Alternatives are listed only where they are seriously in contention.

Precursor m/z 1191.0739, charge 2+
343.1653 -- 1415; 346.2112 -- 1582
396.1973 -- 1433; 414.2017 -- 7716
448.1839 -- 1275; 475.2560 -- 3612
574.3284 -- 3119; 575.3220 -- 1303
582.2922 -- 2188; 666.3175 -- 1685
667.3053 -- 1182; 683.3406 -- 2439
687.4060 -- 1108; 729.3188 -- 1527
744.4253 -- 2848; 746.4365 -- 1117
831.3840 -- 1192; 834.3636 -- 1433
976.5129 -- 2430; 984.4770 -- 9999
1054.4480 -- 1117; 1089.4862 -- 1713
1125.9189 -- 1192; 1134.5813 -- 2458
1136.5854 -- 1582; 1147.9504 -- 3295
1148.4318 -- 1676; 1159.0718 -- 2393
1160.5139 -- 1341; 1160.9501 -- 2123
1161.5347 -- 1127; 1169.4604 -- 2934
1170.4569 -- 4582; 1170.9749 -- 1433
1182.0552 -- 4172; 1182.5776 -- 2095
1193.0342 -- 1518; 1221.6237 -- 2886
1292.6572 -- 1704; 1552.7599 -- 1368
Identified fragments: no ion series assigned
Proposed sequence: unidentified

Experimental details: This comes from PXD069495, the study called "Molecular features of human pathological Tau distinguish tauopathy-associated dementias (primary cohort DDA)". The sample was prepared from Homo sapiens. Conditions of this sample: material: cerebral cortex; clinical group: chronic traumatic encephalopathy; extract: sarkosyl-insoluble fraction. Proteolytic enzyme: trypsin. Run on timsTOF Pro.